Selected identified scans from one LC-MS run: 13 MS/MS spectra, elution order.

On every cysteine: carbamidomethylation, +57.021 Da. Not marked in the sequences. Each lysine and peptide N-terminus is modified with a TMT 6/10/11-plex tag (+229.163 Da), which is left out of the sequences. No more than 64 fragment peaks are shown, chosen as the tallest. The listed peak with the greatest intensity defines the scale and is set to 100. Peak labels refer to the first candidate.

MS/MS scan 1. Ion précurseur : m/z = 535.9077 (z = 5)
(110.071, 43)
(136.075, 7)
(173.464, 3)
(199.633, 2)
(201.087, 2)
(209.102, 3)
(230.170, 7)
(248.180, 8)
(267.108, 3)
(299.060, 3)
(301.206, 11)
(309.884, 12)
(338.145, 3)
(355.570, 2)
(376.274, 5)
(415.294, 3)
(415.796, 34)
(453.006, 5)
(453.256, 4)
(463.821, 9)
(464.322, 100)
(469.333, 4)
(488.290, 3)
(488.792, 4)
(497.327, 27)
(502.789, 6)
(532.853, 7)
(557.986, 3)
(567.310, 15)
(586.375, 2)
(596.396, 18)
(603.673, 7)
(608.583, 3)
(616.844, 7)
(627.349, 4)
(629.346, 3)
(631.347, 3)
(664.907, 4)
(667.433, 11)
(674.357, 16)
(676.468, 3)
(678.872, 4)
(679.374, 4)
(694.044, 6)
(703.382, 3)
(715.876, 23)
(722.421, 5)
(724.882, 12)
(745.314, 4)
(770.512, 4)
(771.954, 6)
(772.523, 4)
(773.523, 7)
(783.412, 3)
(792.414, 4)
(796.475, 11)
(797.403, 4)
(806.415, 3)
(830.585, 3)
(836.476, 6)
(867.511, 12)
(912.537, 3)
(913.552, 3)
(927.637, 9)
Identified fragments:
- y1+, 376.274
- y3+, 830.585
- y3++, 415.796
- y4+, 927.637
- y4++, 464.322
- y4+++, 309.884
- y5++, 532.853
- y5+++, 355.570
- y7++, 664.907
- y8++, 722.421
- y9++, 771.954
- y10++, 836.476
- y10+++, 557.986
- y11+++, 603.673
- y12+++, 627.349
- y14+++, 694.044
- b1+, 301.206
- b3+, 497.327
- b4+, 596.396
- b5+, 667.433
- b6+, 796.475
- b7+, 867.511
- b8++, 502.789
- b9++, 567.310
- b10++, 616.844
- b11++, 674.357
- b12++, 724.882
- b13++, 806.415
- b12-H2O++, 715.876
- b13-H2O++, 797.403
- a3+, 469.333
- internal AE, 201.087
- internal AH, 209.102
- internal HE, 267.108
- internal EAH, 338.145
- H immonium, 110.071
- Y immonium, 136.075
- tag ion, 230.170
Call: APVVAEAHEVDTYHPPKK
Probability correct: 0.99
Also possible: nothing close
Source protein: Acetyl-coenzyme A synthetase (CTHT_0004420, G0RZW2)

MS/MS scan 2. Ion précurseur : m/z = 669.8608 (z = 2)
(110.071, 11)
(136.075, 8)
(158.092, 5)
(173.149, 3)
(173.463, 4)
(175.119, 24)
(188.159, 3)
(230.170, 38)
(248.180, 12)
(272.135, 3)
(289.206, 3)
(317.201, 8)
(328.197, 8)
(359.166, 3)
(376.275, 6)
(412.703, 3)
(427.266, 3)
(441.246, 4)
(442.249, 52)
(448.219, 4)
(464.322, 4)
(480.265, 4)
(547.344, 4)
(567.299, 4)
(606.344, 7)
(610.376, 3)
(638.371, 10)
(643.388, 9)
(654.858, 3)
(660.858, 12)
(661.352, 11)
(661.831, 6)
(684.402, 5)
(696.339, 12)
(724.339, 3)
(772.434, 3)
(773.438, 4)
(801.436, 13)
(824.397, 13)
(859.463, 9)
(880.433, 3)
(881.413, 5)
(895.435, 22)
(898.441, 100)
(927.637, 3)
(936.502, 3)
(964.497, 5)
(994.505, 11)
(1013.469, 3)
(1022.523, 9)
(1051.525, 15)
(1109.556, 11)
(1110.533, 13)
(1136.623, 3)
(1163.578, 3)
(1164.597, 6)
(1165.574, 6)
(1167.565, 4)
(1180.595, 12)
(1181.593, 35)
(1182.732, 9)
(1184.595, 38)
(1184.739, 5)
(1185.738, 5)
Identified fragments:
- y1+, 175.119
- y6+, 643.388
- y7+, 772.434
- y8+, 859.463
- y9+, 1022.523
- b1+, 317.201
- b2+, 480.265
- b3+, 567.299
- b4+, 696.339
- b5+, 824.397
- b6+, 895.435
- b7+, 994.505
- b8+, 1051.525
- y1-NH3+, 158.092
- y3-NH3+, 328.197
- y4-NH3+, 427.266
- a1+, 289.206
- parent-H2O++, 660.858
- parent-NH3++, 661.352
- Y immonium, 136.075
- tag ion, 230.170
Call: SYSEQAVGLR
Probability correct: 0.99
Also possible: nothing close
Source protein: Uncharacterized protein (CTHT_0013540, G0S1G7)

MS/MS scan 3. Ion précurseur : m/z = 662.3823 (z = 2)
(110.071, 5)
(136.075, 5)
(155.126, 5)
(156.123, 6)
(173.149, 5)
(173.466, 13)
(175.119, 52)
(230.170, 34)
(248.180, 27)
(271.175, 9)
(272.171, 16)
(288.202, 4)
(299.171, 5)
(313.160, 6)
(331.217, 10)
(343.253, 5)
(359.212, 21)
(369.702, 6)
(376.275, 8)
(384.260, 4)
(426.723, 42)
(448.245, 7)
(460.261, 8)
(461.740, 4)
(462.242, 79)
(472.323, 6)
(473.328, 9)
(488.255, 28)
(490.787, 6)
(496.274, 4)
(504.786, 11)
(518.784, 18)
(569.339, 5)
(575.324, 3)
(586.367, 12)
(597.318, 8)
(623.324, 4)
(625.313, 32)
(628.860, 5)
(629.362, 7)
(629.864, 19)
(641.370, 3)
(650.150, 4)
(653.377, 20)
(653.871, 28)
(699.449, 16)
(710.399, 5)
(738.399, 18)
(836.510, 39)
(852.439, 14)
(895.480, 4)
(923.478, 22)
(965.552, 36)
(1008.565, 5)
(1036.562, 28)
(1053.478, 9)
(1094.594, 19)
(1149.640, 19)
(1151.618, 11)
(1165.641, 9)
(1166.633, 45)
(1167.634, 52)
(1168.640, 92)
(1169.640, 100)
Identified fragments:
- y1+, 175.119
- y2+, 288.202
- y4+, 472.323
- y5+, 586.367
- y6+, 699.449
- y7+, 836.510
- y8+, 965.552
- b1+, 359.212
- b2+, 488.255
- b3+, 625.313
- b4+, 738.399
- b4++, 369.702
- b5+, 852.439
- b5++, 426.723
- b6+, 923.478
- b6++, 462.242
- b7+, 1036.562
- b7++, 518.784
- b8+, 1149.640
- b8++, 575.324
- y2-NH3+, 271.175
- y3-NH3+, 384.260
- y5-NH3+, 569.339
- a1+, 331.217
- a2+, 460.261
- a3+, 597.318
- a4+, 710.399
- a6+, 895.480
- a7+, 1008.565
- parent-H2O++, 653.377
- parent-NH3++, 653.871
- internal INA, 299.171
- H immonium, 110.071
- tag ion, 230.170
Call: EEHINALIR
Probability correct: 0.99
Also possible: nothing close
Source protein: 60S ribosomal protein l7-like protein (CTHT_0071220, G0SFL0)

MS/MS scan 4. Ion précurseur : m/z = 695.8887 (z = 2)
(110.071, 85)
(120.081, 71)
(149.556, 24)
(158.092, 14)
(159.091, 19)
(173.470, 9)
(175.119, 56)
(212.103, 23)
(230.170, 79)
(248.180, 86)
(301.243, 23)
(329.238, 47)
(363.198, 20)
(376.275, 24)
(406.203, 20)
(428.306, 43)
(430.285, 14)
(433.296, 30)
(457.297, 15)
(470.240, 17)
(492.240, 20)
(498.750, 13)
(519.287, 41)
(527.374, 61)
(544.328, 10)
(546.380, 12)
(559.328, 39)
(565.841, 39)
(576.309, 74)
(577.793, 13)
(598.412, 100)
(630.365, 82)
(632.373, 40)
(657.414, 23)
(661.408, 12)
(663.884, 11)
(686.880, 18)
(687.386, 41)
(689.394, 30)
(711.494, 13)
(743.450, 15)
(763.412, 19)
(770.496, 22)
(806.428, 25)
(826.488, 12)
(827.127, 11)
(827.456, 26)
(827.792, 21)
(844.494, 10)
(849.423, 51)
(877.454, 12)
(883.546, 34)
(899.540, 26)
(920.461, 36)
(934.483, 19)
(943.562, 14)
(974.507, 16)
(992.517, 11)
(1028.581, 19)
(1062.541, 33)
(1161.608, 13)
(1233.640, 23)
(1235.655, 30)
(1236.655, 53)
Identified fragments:
- y1+, 175.119
- y3+, 363.198
- y4+, 492.240
- y8+, 934.483
- y9+, 1062.541
- b1+, 329.238
- b2+, 457.297
- b3+, 544.328
- b4+, 657.414
- b5+, 770.496
- b6+, 899.540
- b7+, 1028.581
- y1-NH3+, 158.092
- a1+, 301.243
- parent-H2O++, 686.880
- tag ion, 230.170
Call: VQSLLEESTR
Probability correct: 0.99
Also possible: nothing close
Source protein: non-specific serine/threonine protein kinase (CTHT_0024900, G0S5N5)

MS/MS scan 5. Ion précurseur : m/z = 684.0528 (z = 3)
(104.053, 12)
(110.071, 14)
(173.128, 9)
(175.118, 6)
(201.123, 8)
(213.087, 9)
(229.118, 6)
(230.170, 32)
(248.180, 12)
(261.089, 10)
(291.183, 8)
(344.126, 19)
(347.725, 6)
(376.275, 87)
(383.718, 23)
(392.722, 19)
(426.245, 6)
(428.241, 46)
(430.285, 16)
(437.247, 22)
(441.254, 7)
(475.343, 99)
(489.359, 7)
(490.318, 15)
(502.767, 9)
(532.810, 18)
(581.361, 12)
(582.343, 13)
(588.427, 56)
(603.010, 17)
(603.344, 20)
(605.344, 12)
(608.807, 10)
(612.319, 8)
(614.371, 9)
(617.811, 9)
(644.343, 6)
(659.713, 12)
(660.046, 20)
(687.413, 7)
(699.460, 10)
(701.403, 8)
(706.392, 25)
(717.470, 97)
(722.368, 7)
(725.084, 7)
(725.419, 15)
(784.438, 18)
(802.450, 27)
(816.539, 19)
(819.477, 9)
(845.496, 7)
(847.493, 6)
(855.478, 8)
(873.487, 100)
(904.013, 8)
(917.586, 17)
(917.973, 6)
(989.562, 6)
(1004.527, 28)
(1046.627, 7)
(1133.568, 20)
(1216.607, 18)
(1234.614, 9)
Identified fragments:
- y1+, 376.275
- y2+, 475.343
- y3+, 588.427
- y4+, 717.470
- y5+, 816.539
- y6+, 917.586
- y7+, 1046.627
- b2+, 430.285
- b4+, 614.371
- b5+, 701.403
- b6+, 802.450
- b7+, 873.487
- b8+, 1004.527
- b9+, 1133.568
- b10+, 1234.614
- y4-H2O+, 699.460
- b6-H2O+, 784.438
- b7-H2O+, 855.478
- b10-H2O+, 1216.607
- a7+, 845.496
- internal TV-CO, 173.128
- internal TV, 201.123
- internal VE, 229.118
- internal ME, 261.089
- M immonium, 104.053
- tag ion, 230.170
Call: VTPSSTAMETVEIVK
Probability correct: 0.99
Also possible: nothing close
Source protein: Uncharacterized protein (CTHT_0030620, G0S442)

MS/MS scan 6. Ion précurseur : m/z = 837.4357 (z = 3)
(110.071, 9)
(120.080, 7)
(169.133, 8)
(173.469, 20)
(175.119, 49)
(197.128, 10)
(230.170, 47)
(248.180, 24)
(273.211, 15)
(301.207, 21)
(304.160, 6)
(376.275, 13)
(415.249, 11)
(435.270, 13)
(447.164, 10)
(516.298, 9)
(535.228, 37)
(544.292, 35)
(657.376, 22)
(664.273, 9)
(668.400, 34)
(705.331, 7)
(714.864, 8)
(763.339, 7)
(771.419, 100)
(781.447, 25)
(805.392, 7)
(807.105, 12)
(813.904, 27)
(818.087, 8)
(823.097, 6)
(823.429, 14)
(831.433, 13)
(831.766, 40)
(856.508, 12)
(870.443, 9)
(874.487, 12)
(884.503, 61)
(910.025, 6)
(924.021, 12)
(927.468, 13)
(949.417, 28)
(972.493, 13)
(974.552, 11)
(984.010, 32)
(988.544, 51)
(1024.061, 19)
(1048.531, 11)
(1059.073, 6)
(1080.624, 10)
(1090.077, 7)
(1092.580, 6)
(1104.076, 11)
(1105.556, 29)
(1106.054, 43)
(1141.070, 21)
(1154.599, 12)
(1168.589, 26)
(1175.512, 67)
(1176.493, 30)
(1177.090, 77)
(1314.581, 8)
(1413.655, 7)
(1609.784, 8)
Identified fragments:
- y1+, 175.119
- y2+, 304.160
- y4+, 535.228
- y5+, 664.273
- y6+, 763.339
- y7+, 949.417
- y9+, 1175.512
- y13++, 813.904
- y14++, 870.443
- y15++, 927.468
- y16++, 984.010
- y17++, 1048.531
- y18++, 1105.556
- b1+, 301.207
- b2+, 415.249
- b3+, 544.292
- b4+, 657.376
- b5+, 771.419
- b6+, 884.503
- b8+, 1080.624
- b10++, 668.400
- b12++, 781.447
- b13++, 874.487
- b14++, 924.021
- b15++, 988.544
- b16++, 1024.061
- b17++, 1104.076
- b18++, 1168.589
- y3-NH3+, 447.164
- y10-NH3+, 1314.581
- y11-NH3+, 1413.655
- y13-NH3+, 1609.784
- y13-NH3++, 805.392
- a1+, 273.211
- a3+, 516.298
- a6+, 856.508
- parent-H2O+++, 831.433
- parent-NH3+++, 831.766
- internal PV-CO, 169.133
- internal PV, 197.128
- tag ion, 230.170
- y18++ isotope, 1106.054
Call: ANELNIPVVRPEWVEACER
Probability correct: 0.99
Also possible: nothing close
Source protein: Chitin biosynthesis protein (CTHT_0012620, G0S177)

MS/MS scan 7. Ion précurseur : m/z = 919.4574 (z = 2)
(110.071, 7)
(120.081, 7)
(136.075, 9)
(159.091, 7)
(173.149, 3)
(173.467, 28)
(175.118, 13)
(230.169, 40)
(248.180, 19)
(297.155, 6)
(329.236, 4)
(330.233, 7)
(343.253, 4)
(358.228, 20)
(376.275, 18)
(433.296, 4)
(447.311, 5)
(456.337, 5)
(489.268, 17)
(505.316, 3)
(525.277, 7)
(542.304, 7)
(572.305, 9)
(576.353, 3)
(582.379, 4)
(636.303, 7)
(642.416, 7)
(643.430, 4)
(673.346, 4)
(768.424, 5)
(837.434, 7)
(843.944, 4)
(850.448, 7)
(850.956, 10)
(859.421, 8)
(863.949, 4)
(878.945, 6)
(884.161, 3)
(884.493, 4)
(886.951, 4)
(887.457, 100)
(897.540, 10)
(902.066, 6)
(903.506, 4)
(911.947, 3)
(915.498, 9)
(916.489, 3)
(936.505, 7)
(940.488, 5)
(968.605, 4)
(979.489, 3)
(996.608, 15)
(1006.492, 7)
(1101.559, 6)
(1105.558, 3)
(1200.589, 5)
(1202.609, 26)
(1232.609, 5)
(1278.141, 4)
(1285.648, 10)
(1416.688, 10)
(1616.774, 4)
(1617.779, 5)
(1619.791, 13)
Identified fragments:
- y1+, 175.118
- y5+, 542.304
- y6+, 673.346
- y7+, 859.421
- y8+, 1006.492
- y9+, 1105.558
- y10+, 1202.609
- b1+, 358.228
- b2+, 489.268
- b3+, 636.303
- b6+, 979.489
- y5-NH3+, 525.277
- y11-CH4SO+, 1285.648
- y12-CH4SO+, 1416.688
- b3-CH4SO+, 572.305
- b5-CH4SO+, 768.424
- b6-CH4SO+, 915.498
- b8-CH4SO+, 1232.609
- a1+, 330.233
- parent-CH4SO++, 887.457
- internal PAQ, 297.155
- F immonium, 120.081
- W immonium, 159.091
- tag ion, 230.169
Call: QMM(ox)PVFWMPAQAR
Probability correct: 0.99
Also possible: nothing close
Source protein: Putative thiamin pyrophosphate binding protein (CTHT_0021400, G0S3I7)

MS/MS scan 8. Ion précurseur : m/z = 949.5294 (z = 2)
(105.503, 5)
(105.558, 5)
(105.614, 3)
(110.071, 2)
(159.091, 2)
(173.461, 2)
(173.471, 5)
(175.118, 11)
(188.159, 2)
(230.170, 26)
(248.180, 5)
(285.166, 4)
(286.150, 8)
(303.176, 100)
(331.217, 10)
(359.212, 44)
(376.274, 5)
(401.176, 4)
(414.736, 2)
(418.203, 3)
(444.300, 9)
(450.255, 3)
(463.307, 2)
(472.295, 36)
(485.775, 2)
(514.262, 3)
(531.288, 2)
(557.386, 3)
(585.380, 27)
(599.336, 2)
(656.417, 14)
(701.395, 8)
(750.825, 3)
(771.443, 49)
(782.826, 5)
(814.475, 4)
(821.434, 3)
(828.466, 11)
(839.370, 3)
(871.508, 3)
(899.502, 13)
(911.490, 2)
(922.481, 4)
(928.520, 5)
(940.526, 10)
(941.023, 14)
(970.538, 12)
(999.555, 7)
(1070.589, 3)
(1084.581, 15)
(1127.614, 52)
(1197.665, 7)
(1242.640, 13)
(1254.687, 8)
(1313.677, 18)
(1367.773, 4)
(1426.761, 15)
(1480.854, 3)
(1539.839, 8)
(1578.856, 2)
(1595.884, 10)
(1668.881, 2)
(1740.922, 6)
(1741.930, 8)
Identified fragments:
- y1+, 175.118
- y2+, 303.176
- y3+, 418.203
- y4+, 531.288
- y6+, 701.395
- y7+, 814.475
- y8+, 928.520
- y9+, 999.555
- y10+, 1070.589
- y11+, 1127.614
- y12+, 1242.640
- y13+, 1313.677
- y14+, 1426.761
- y15+, 1539.839
- b1+, 359.212
- b2+, 472.295
- b3+, 585.380
- b4+, 656.417
- b5+, 771.443
- b6+, 828.466
- b7+, 899.502
- b8+, 970.538
- b9+, 1084.581
- b10+, 1197.665
- b11+, 1254.687
- b12+, 1367.773
- b13+, 1480.854
- b14+, 1595.884
- y2-H2O+, 285.166
- y2-NH3+, 286.150
- y3-NH3+, 401.176
- y4-NH3+, 514.262
- y8-NH3+, 911.490
- b14-NH3+, 1578.856
- a1+, 331.217
- a2+, 444.300
- a3+, 557.386
- a7+, 871.508
- parent-H2O++, 940.526
- parent-NH3++, 941.023
- tag ion, 230.170
Call: EILADGAANLGLLDQR
Probability correct: 0.99
Also possible: nothing close
Source protein: Carboxylic ester hydrolase (CTHT_0020750, G0S3E7)

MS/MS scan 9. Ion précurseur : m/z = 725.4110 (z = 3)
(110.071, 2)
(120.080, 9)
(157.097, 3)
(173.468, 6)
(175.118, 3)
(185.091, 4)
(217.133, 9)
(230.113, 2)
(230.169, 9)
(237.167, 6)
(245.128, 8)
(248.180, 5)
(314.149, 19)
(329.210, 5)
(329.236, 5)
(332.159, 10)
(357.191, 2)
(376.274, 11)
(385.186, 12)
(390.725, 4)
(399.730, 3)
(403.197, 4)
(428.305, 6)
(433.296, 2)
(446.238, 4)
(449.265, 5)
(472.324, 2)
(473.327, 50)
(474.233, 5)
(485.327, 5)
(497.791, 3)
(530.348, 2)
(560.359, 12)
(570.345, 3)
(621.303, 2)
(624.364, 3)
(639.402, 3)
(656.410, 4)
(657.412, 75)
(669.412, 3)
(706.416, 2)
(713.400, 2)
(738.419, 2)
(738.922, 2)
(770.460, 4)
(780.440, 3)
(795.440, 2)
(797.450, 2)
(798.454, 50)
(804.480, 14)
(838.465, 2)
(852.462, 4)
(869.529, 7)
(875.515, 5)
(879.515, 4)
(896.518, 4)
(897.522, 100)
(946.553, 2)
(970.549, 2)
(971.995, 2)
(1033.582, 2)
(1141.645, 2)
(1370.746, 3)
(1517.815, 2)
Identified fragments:
- y1+, 376.274
- y2+, 473.327
- y2++, 237.167
- y3+, 560.359
- y4+, 657.412
- y4++, 329.210
- y5+, 804.480
- y6+, 875.515
- y7+, 946.553
- y8+, 1033.582
- b1+, 329.236
- b2+, 428.305
- b3+, 485.327
- b5+, 669.412
- b6+, 798.454
- b7+, 897.522
- b9+, 1141.645
- b12+, 1370.746
- b13+, 1517.815
- y4-H2O+, 639.402
- b6-H2O+, 780.440
- b7-H2O+, 879.515
- a6+, 770.460
- a7+, 869.529
- internal VG, 157.097
- internal PS, 185.091
- internal PF-CO, 217.133
- internal SAA, 230.113
- internal PF, 245.128
- internal PFS-H2O, 314.149
- internal PFS, 332.159
- internal PFSA, 403.197
- internal PFSAA, 474.233
- internal PFSAAF, 621.303
- F immonium, 120.080
- tag ion, 230.169
Call: VVGPSEVPFSAAFPSPK
Probability correct: 0.99
Also possible: nothing close
Source protein: NADH:flavin oxidoreductase/NADH oxidase N-terminal domain-containing protein (CTHT_0047330, G0S9V6)

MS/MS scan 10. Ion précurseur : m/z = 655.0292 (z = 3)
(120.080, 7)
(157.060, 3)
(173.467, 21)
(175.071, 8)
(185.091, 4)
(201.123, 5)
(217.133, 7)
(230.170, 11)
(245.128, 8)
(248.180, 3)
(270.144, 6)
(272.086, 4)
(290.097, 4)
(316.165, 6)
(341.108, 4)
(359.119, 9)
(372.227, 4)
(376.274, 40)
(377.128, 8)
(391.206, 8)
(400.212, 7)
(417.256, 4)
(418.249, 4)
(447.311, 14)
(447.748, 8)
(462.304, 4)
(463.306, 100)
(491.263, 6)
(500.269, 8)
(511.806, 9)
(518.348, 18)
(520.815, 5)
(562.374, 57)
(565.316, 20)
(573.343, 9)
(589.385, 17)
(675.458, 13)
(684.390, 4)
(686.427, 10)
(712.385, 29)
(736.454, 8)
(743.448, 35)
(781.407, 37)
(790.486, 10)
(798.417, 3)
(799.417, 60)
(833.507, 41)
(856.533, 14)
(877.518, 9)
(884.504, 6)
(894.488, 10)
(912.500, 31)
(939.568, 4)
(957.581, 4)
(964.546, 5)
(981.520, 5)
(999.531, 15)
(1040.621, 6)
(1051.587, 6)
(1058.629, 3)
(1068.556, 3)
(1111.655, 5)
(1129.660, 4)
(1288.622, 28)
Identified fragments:
- y1+, 376.274
- y2+, 463.306
- y3+, 562.374
- y4+, 675.458
- y5+, 790.486
- y6+, 877.518
- y7+, 964.546
- y8+, 1051.587
- b2+, 418.249
- b3+, 565.316
- b4+, 712.385
- b5+, 799.417
- b6+, 912.500
- b7+, 999.531
- b10+, 1288.622
- b5-H2O+, 781.407
- b6-H2O+, 894.488
- b7-H2O+, 981.520
- b8-H2O+, 1068.556
- a4+, 684.390
- a6+, 884.504
- internal SS-H2O, 157.060
- internal SS, 175.071
- internal SI, 201.123
- internal SSD-H2O, 272.086
- internal SSD, 290.097
- internal SSSD, 377.128
- F immonium, 120.080
- tag ion, 230.170
Call: STFFSISSSDLVSK
Probability correct: 0.99
Also possible: nothing close
Source protein: vesicle-fusing ATPase (CTHT_0018520, G0S2U5)

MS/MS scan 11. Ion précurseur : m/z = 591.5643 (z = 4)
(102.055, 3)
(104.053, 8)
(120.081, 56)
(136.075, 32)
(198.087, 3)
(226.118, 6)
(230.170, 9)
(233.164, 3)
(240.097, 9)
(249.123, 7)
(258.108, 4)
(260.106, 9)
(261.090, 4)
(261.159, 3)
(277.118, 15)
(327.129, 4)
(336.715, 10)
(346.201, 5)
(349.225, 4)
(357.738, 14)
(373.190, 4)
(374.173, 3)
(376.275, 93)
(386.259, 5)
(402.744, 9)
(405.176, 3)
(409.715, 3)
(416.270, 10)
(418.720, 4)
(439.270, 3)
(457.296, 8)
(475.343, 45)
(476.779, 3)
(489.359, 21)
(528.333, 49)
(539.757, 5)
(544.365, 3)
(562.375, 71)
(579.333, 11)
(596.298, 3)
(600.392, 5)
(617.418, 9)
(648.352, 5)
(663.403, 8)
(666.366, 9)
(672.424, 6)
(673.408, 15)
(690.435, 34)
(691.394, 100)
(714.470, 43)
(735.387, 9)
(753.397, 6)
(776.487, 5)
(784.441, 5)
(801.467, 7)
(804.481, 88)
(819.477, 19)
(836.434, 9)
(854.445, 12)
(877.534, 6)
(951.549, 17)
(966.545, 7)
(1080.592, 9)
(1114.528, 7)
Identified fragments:
- y1+, 376.275
- y2+, 489.359
- y3+, 617.418
- y4+, 714.470
- y4++, 357.738
- y5+, 877.534
- y5++, 439.270
- b2+, 416.270
- b3+, 579.333
- b4+, 666.366
- b5+, 753.397
- b6+, 854.445
- b8+, 1114.528
- y3-NH3+, 600.392
- y4-NH3++, 349.225
- b4-H2O+, 648.352
- b5-H2O+, 735.387
- b6-H2O+, 836.434
- internal LMQ, 373.190
- internal MEL, 374.173
- E immonium, 102.055
- M immonium, 104.053
- Y immonium, 136.075
- tag ion, 230.170
Call: SVYSSTMELMQYPQIK
Probability correct: 0.99
Also possible: nothing close
Source protein: ATP citrate synthase (CTHT_0015950, G0S246)
Likely co-fragmented peptide: GVAAYLFEQSVK (3+), giving b2+ 386.259, b3+ 457.296, y2+ 475.343, b4+ 528.333, y3+ 562.375, y4+ 690.435, b5+ 691.394, b6+ 804.481, y5+ 819.477, b7+ 951.549, y6+ 966.545, b8+ 1080.592

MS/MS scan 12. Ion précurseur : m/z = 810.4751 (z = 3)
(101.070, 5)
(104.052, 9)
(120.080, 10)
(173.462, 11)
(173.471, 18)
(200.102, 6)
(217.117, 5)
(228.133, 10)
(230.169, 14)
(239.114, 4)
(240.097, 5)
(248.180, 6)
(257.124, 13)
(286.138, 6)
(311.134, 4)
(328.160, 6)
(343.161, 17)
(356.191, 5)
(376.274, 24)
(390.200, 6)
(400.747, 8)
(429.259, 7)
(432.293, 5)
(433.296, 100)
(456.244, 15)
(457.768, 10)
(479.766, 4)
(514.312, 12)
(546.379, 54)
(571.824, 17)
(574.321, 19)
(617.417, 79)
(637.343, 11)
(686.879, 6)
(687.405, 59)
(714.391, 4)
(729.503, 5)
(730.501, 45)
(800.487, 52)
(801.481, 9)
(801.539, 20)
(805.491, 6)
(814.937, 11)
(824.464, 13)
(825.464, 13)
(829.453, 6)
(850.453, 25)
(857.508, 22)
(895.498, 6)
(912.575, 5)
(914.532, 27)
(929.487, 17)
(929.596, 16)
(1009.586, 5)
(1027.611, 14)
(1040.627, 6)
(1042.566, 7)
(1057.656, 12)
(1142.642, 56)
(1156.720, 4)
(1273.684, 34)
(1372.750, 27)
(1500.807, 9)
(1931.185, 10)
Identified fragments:
- y1+, 376.274
- y2+, 433.296
- y3+, 546.379
- y4+, 617.417
- y5+, 730.501
- y6+, 801.539
- y7+, 929.596
- y8+, 1057.656
- y9+, 1156.720
- b1+, 390.200
- b3+, 574.321
- b4+, 687.405
- b5+, 800.487
- b6+, 857.508
- b7+, 914.532
- b8+, 1027.611
- b9+, 1142.642
- b10+, 1273.684
- b11+, 1372.750
- b12+, 1500.807
- y7-NH3+, 912.575
- y8-NH3+, 1040.627
- internal QA, 200.102
- internal VQ, 228.133
- internal QQ, 257.124
- internal GLD, 286.138
- internal QQA, 328.160
- internal GGLD, 343.161
- internal VQQ, 356.191
- Q immonium, 101.070
- M immonium, 104.052
- tag ion, 230.169
Call: CALILGGLDMVQQAIALGK
Probability correct: 0.90
Also possible: nothing close
Source protein: ATP-dependent rRNA helicase rrp3-like protein (CTHT_0035960, G0S731)

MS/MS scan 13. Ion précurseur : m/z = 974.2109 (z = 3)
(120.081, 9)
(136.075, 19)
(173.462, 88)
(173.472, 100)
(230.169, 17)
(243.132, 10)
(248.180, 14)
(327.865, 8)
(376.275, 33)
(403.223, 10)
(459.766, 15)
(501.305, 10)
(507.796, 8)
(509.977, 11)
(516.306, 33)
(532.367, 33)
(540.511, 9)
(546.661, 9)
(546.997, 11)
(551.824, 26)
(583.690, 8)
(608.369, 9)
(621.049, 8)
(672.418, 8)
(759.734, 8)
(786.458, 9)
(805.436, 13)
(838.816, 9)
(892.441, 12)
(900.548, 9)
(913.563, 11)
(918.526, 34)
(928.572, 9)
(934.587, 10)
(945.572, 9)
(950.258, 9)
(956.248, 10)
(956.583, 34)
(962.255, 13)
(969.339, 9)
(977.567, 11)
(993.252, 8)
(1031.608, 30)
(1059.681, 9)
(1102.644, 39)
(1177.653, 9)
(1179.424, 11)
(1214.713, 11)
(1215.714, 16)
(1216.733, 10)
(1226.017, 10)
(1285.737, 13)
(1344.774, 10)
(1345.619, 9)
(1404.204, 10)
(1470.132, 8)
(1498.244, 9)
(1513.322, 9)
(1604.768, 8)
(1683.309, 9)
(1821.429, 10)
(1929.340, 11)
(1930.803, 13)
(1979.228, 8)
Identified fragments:
- y1+, 376.275
- y3+, 532.367
- y7+, 977.567
- y9+, 1177.653
- b5+, 805.436
- b6+, 918.526
- b7+, 1031.608
- b8+, 1102.644
- b9+, 1215.714
- b10+, 1344.774
- y7-CH4SO+, 913.563
- y11-CH4SO+, 1285.737
- Y immonium, 136.075
- tag ion, 230.169
Call: LANNYLLAIENIATAEAM(ox)NLGVK
Probability correct: 0.90
Also possible: nothing close
Source protein: 3-hydroxyisobutyrate dehydrogenase (CTHT_0036890, G0S7M8)

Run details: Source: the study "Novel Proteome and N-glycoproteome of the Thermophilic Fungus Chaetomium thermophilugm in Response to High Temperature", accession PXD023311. The sample under study is from Thermochaetoides thermophila. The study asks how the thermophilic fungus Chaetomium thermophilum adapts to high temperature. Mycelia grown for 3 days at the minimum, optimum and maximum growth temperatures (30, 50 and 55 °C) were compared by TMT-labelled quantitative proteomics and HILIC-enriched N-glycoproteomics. Conditions of this sample: strain: CGMCC 3.17990; material: mycelium; medium: CCM medium; time: 3 days growth; temperature: 30, 50 and 55 °C mixed in one TMT set; fraction: 18. Protease for the digest: trypsin. Fragmentation was carried out by HCD, with Q Exactive Plus as the instrument.